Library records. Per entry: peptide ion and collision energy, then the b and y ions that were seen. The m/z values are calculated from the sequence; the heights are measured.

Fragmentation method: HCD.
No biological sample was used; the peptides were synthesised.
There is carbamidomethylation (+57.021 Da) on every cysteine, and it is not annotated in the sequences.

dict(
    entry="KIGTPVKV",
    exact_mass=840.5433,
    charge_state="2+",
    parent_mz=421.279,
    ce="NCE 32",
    peakList=[(118.086, 128, "y_1+"), (242.186, 103, "b_2+"), (246.181, 999, "y_2+"), (249.158, 16, "b_5++"), (299.208, 27, "b_3+"), (345.250, 43, "y_3+"), (362.739, 17, "b_7++"), (400.255, 290, "b_4+"), (442.302, 606, "y_4+"), (497.308, 77, "b_5+"), (543.350, 63, "y_5+"), (596.377, 559, "b_6+"), (600.372, 479, "y_6+"), (713.456, 332, "y_7+"), (724.472, 113, "b_7+")]
)

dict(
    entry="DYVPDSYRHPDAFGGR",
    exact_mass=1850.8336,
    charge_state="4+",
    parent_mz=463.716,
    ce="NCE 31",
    peakList=[(175.119, 41, "y_1+"), (279.098, 264, "b_2+"), (289.162, 77, "y_3+"), (360.177, 325, "y_7++"), (421.539, 118, "y_11+++"), (436.230, 98, "y_4+"), (492.232, 999, "y_13+++"), (506.757, 37, "y_9++"), (507.267, 277, "y_5+"), (525.255, 83, "y_14+++"), (588.289, 46, "y_10++"), (622.294, 172, "y_6+"), (631.805, 352, "y_11++"), (689.318, 500, "y_12++"), (719.347, 99, "y_7+"), (737.845, 351, "y_13++"), (856.406, 21, "y_8+")]
)

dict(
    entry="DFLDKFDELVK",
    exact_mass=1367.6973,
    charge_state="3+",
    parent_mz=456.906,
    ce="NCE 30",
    peakList=[(147.113, 504, "y_1+"), (246.181, 249, "y_2+"), (263.103, 345, "b_2+"), (359.265, 130, "y_3+"), (376.187, 10, "b_3+"), (439.753, 557, "y_7++"), (497.266, 801, "y_8++"), (553.808, 999, "y_9++"), (603.335, 315, "y_5+"), (619.309, 95, "b_5+"), (627.342, 70, "y_10++"), (750.403, 809, "y_6+"), (878.498, 224, "y_7+"), (993.525, 213, "y_8+")]
)

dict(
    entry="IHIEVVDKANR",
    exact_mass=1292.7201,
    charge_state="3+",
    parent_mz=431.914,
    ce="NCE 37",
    peakList=[(175.119, 444, "y_1+"), (244.651, 83, "y_4++"), (251.150, 999, "b_2+"), (289.162, 165, "y_2+"), (302.164, 103, "y_5++"), (351.698, 112, "y_6++"), (360.199, 879, "y_3+"), (364.234, 210, "b_3+"), (401.233, 67, "y_7++"), (465.754, 50, "y_8++"), (488.294, 896, "y_4+"), (493.277, 221, "b_4+"), (522.296, 52, "y_9++"), (590.825, 11, "y_10++"), (592.345, 92, "b_5+"), (603.321, 766, "y_5+"), (702.389, 368, "y_6+"), (801.458, 241, "y_7+"), (930.500, 218, "y_8+"), (1043.584, 51, "y_9+")]
)

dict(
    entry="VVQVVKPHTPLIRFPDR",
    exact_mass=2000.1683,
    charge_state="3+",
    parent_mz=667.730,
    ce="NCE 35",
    peakList=[(175.119, 539, "y_1+"), (199.144, 172, "b_2+"), (327.203, 523, "b_3+"), (387.199, 28, "y_3+"), (426.271, 122, "b_4+"), (507.298, 62, "y_8++"), (534.267, 46, "y_4+"), (557.822, 46, "y_9++"), (626.352, 118, "y_10++"), (674.878, 999, "y_11++"), (738.925, 279, "y_12++"), (788.460, 398, "y_13++"), (837.994, 202, "y_14++"), (902.023, 175, "y_15++"), (951.557, 15, "y_16++"), (1013.589, 29, "y_8+"), (1114.637, 17, "y_9+")]
)

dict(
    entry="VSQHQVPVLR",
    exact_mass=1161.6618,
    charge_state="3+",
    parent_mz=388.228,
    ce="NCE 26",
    peakList=[(175.119, 61, "y_1+"), (187.108, 48, "b_2+"), (242.666, 191, "y_4++"), (288.203, 64, "y_2+"), (290.646, 68, "b_5++"), (292.200, 2, "y_5++"), (315.166, 2, "b_3+"), (340.180, 17, "b_6++"), (356.229, 1, "y_6++"), (387.271, 78, "y_3+"), (388.706, 9, "b_7++"), (424.759, 320, "y_7++"), (452.225, 25, "b_4+"), (484.324, 999, "y_4+"), (488.788, 20, "y_8++"), (532.304, 646, "y_9++"), (580.284, 266, "b_5+"), (583.393, 129, "y_5+"), (679.352, 59, "b_6+"), (711.451, 161, "y_6+"), (776.405, 6, "b_7+"), (848.510, 80, "y_7+")]
)

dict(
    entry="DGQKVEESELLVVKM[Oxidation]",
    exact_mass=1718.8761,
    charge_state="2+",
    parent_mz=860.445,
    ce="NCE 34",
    peakList=[(166.053, 563, "y_1+"), (173.056, 110, "b_2+"), (294.148, 999, "y_2+"), (301.114, 312, "b_3+"), (393.217, 522, "y_3+"), (429.209, 158, "b_4+"), (492.285, 145, "y_4+"), (501.722, 105, "b_9++"), (528.278, 333, "b_5+"), (558.264, 122, "b_10++"), (657.320, 154, "b_6+"), (710.392, 81, "y_12++"), (786.363, 130, "b_7+"), (934.528, 69, "y_8+"), (1002.437, 237, "b_9+"), (1063.570, 100, "y_9+"), (1115.521, 246, "b_10+"), (1192.613, 102, "y_10+"), (1228.606, 209, "b_11+"), (1291.681, 110, "y_11+")]
)

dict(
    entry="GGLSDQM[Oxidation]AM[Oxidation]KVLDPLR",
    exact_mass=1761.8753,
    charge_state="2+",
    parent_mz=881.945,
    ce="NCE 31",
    peakList=[(175.119, 173, "y_1+"), (228.134, 30, "b_3+"), (288.203, 12, "y_2+"), (315.166, 32, "b_4+"), (385.256, 999, "y_3+"), (500.283, 88, "y_4+"), (558.252, 15, "b_6+"), (613.367, 93, "y_5+"), (667.352, 21, "y_11++"), (712.435, 94, "y_6+"), (724.865, 17, "y_12++"), (768.381, 21, "y_13++"), (776.324, 18, "b_8+"), (840.530, 68, "y_7+"), (987.566, 21, "y_8+"), (1058.603, 40, "y_9+"), (1150.523, 18, "b_11+"), (1205.638, 27, "y_10+"), (1378.634, 50, "b_13+")]
)

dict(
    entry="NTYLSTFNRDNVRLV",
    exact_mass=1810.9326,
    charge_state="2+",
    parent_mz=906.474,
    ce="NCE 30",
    peakList=[(216.098, 837, "b_2+"), (379.161, 625, "b_3+"), (387.271, 190, "y_3+"), (492.245, 190, "b_4+"), (600.383, 999, "y_5+"), (715.410, 196, "y_6+"), (791.392, 574, "b_13++"), (847.934, 225, "b_14++")]
)

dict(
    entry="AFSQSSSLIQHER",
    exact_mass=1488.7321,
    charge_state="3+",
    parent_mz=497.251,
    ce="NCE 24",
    peakList=[(175.119, 15, "y_1+"), (219.113, 167, "b_2+"), (221.114, 4, "y_3++"), (285.143, 4, "y_4++"), (304.162, 17, "y_2+"), (306.145, 28, "b_3+"), (341.685, 11, "y_5++"), (398.227, 6, "y_6++"), (434.203, 4, "b_4+"), (441.220, 41, "y_3+"), (441.743, 16, "y_7++"), (485.259, 58, "y_8++"), (521.235, 3, "b_5+"), (528.775, 243, "y_9++"), (569.279, 70, "y_4+"), (592.805, 97, "y_10++"), (593.796, 3, "b_11++"), (636.321, 999, "y_11++"), (682.363, 42, "y_5+"), (709.855, 47, "y_12++"), (795.447, 13, "y_6+"), (808.384, 2, "b_8+"), (882.479, 16, "y_7+"), (969.511, 19, "y_8+"), (1056.543, 45, "y_9+")]
)

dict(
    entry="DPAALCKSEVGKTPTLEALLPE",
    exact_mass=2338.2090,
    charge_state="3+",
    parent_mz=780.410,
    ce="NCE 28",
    peakList=[(148.060, 70, "y_1+"), (245.113, 999, "y_2+"), (284.124, 31, "b_3+"), (355.161, 83, "b_4+"), (358.197, 41, "y_3+"), (468.245, 40, "b_5+"), (628.276, 22, "b_6+"), (684.393, 18, "y_13++"), (899.456, 42, "b_17++"), (934.975, 133, "b_18++"), (991.517, 170, "b_19++"), (1048.059, 215, "b_20++")]
)

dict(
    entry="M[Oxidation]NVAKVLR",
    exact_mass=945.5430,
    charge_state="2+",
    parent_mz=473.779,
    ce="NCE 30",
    peakList=[(175.119, 729, "y_1+"), (262.086, 362, "b_2+"), (288.203, 120, "y_2+"), (330.181, 33, "b_6++"), (343.240, 106, "y_6++"), (361.154, 227, "b_3+"), (387.271, 293, "y_3+"), (400.261, 41, "y_7++"), (515.366, 289, "y_4+"), (586.404, 999, "y_5+"), (685.472, 397, "y_6+")]
)

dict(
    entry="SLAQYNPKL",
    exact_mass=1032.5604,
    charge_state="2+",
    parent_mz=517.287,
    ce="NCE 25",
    peakList=[(132.102, 278, "y_1+"), (201.123, 437, "b_2+"), (272.160, 82, "b_3+"), (357.250, 168, "y_3+"), (417.229, 116, "y_7++"), (471.293, 109, "y_4+"), (634.356, 253, "y_5+"), (762.414, 224, "y_6+"), (833.452, 999, "y_7+")]
)

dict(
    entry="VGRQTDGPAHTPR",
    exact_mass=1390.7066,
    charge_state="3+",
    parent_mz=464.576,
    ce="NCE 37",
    peakList=[(175.119, 267, "y_1+"), (255.643, 462, "y_4++"), (272.172, 424, "y_2+"), (291.161, 51, "y_5++"), (313.198, 145, "b_3+"), (339.688, 112, "y_6++"), (357.680, 44, "b_7++"), (368.198, 270, "y_7++"), (373.219, 519, "y_3+"), (406.206, 33, "b_8++"), (441.257, 34, "b_4+"), (476.236, 16, "y_9++"), (510.278, 778, "y_4+"), (542.305, 57, "b_5+"), (581.315, 607, "y_5+"), (646.826, 140, "y_12++"), (657.331, 890, "b_6+"), (678.368, 124, "y_6+"), (714.353, 999, "b_7+"), (735.390, 144, "y_7+"), (811.406, 16, "b_8+"), (850.417, 17, "y_8+"), (882.443, 272, "b_9+"), (951.464, 11, "y_9+")]
)